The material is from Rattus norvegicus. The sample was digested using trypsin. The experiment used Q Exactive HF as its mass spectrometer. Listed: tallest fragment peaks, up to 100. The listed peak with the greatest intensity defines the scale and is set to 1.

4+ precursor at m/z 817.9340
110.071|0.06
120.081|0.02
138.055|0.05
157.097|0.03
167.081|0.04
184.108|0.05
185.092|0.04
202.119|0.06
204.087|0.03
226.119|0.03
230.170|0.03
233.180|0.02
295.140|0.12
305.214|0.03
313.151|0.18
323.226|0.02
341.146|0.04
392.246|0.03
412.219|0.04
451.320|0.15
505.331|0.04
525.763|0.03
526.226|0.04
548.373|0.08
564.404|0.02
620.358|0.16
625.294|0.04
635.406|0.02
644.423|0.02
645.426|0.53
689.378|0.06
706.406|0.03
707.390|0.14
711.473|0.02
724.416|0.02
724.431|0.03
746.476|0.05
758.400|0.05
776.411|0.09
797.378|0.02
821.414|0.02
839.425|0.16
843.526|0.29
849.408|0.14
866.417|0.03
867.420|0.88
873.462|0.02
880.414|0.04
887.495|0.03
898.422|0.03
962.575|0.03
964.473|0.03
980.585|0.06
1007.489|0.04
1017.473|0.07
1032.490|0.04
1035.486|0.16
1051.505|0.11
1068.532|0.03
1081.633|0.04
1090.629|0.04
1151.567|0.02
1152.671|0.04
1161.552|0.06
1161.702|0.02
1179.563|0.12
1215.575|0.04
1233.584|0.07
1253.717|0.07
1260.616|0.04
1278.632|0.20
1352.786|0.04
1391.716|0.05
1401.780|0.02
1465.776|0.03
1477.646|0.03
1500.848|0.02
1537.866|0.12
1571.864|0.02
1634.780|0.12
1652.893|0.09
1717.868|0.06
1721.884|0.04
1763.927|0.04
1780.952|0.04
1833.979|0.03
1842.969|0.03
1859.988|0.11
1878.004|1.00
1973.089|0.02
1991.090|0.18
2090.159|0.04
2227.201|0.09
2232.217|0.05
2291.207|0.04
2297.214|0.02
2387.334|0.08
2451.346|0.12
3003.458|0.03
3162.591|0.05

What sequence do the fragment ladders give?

The precursor's neutral mass is 3267.707 Da, given m/z 817.9340 and charge 4+.

y series read C-terminus first; origin at water plus a proton (19.018):
y1 451.320: +432.302 = K(+304.21)
y2 548.373: +97.053 = P
y3 645.426: +97.053 = P
y4 746.476: +101.050 = T
y5 843.526: +97.050 = P
y6 980.585: +137.059 = H
y7 1081.633: +101.048 = T
y8 1152.671: +71.038 = A
y9 1253.717: +101.046 = T
y10 1352.786: +99.069 = V
y12 1537.866: +185.080 = a mass that would fit A + N, or G + Q
y13 1652.893: +115.027 = D
y14 1780.952: +128.059 = Q
y15 1878.004: +97.052 = P
y16 1991.090: +113.086 = L/I
y17 2090.159: +99.069 = V
MH+ minus the last y ion: 1178.56 = a stretch of undetermined residues

Reading the b ions from the N-terminus, with a proton (1.007) as the start:
b1 392.246: +391.239 = S with the terminal +304.21
b2 505.331: +113.085 = L/I
b3 620.358: +115.027 = D
b4 707.390: +87.032 = S
b5 867.420: +160.030 = C(+57.02)
b6 964.473: +97.053 = P
b7 1051.505: +87.032 = S
b8 1179.563: +128.058 = Q
b9 1278.632: +99.069 = V
b10 1391.716: +113.084 = L/I

Combined: (tmtpro)-SLDSC(cam)PSQVLPQD<185.080>VTATHPTPPK(tmtpro). These steps give only the mass of each gap. L is written for L/I.

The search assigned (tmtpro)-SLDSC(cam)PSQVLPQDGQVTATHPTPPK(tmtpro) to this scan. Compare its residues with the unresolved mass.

185.080 Da is GQ, whose residues add up to 185.080.
Its calculated mass is 3267.705 Da, and the precursor gives 3267.707.

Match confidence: 0.99
Fragment ions:
- imm(H), 110.071
- int(PS-CO), 157.097
- int(PS-H2O), 167.081
- int(PS), 185.092
- int(PQ), 226.119
- int(PSQ-H2O), 295.140
- intact tag, 305.214
- int(PSQ), 313.151
- int(PQD), 341.146
- b1, 392.246
- int(PSQV), 412.219
- y1, 451.320
- b2, 505.331
- int(PQDGQ), 526.226
- y2, 548.373
- b3, 620.358
- int(PQDGQV), 625.294
- y3, 645.426
- b4-H2O, 689.378
- b4, 707.390
- y4, 746.476
- a5, 839.425
- y5, 843.526
- b5-H2O, 849.408
- b5, 867.420
- y6-H2O, 962.575
- b6, 964.473
- y6, 980.585
- b7, 1051.505
- y7, 1081.633
- a8, 1151.567
- y8, 1152.671
- b8-H2O, 1161.552
- b8, 1179.563
- y9, 1253.717
- b9-H2O, 1260.616
- b9, 1278.632
- y10, 1352.786
- b10, 1391.716
- y12, 1537.866
- y13, 1652.893
- y14-NH3, 1763.927
- y14, 1780.952
- y15-H2O, 1859.988
- y15, 1878.004
- y16-H2O, 1973.089
- y16, 1991.090
- y17, 2090.159